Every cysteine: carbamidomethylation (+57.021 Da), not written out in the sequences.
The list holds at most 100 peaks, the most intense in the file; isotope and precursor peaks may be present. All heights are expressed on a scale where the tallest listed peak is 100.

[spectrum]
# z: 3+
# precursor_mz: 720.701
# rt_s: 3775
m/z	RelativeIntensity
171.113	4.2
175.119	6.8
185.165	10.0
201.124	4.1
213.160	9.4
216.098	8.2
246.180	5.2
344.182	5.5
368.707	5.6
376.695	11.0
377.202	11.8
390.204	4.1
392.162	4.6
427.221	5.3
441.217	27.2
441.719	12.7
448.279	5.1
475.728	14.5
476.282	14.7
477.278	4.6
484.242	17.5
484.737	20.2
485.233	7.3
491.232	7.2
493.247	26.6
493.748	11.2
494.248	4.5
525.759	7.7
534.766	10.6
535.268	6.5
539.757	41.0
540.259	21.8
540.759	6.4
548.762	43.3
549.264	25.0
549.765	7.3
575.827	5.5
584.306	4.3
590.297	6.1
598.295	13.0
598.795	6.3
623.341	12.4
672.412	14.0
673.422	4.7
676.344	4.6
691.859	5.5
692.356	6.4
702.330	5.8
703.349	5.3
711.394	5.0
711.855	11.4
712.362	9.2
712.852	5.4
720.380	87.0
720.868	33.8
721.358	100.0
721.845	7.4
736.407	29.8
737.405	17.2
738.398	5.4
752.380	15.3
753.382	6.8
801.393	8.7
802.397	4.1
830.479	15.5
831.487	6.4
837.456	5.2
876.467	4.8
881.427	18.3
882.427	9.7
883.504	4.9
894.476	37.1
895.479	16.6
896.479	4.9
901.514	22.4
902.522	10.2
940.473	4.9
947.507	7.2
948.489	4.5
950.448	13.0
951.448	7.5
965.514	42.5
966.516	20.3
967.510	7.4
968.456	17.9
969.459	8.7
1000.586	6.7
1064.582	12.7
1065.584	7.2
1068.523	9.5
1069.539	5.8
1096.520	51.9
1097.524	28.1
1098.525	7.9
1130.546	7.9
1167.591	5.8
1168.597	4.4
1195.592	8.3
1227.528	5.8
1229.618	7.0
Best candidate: (+26.02)-RGHVFEESQVAGTPM(+15.99)FVVK (prob. 0.80) or anything else (prob. 0.20)
Observed mass: 2159.081 Da
Assigned peaks:
- 171.113: internal VA
- 216.098: internal SQ
- 246.180: y2
- 368.707: y6++
- 376.695: b6++
- 377.202: b3
- 392.162: internal PM(+15.99)F
- 441.217: b7++
- 441.719: b7++ isotope
- 475.728: b8-H2O++
- 484.737: b8++
- 491.232: internal PM(+15.99)FV
- 493.247: internal M(+15.99)FVV
- 494.248: internal M(+15.99)FVV isotope
- 539.757: b9-H2O++
- 540.259: b9-H2O++ isotope
- 540.759: b9-H2O++ 2nd isotope
- 548.762: b9++
- 549.264: b9++ isotope
- 549.765: b9++ 2nd isotope
- 590.297: internal PM(+15.99)FVV
- 598.295: b10++
- 598.795: b10++ isotope
- 623.341: b5
- 672.412: y6-CH4SO
- 736.407: y6
- 737.405: y6 isotope
- 752.380: b6
- 753.382: b6 isotope
- 830.479: y8-CH4SO
- 831.487: y8-CH4SO isotope
- 837.456: y7
- 876.467: y8-H2O
- 881.427: b7
- 882.427: b7 isotope
- 894.476: y8
- 895.479: y8 isotope
- 896.479: y8 2nd isotope
- 901.514: y9-CH4SO
- 902.522: y9-CH4SO isotope
- 947.507: y9-H2O
- 948.489: y9-NH3
- 950.448: b8-H2O
- 951.448: b8-H2O isotope
- 965.514: y9
- 966.516: y9 isotope
- 968.456: b8
- 969.459: b8 isotope
- 1000.586: y10-CH4SO
- 1064.582: y10
- 1065.584: y10 isotope
- 1068.523: a9
- 1096.520: b9
- 1097.524: b9 isotope
- 1098.525: b9 2nd isotope
- 1167.591: a10
- 1168.597: a10 isotope
- 1195.592: b10

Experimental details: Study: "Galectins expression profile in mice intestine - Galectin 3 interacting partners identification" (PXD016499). The sample was taken from Mus musculus. Experimental condition: strain: C57BL/6; material: jejunum enterocytes. Enzymatic digestion was performed using trypsin. Dissociation method: HCD.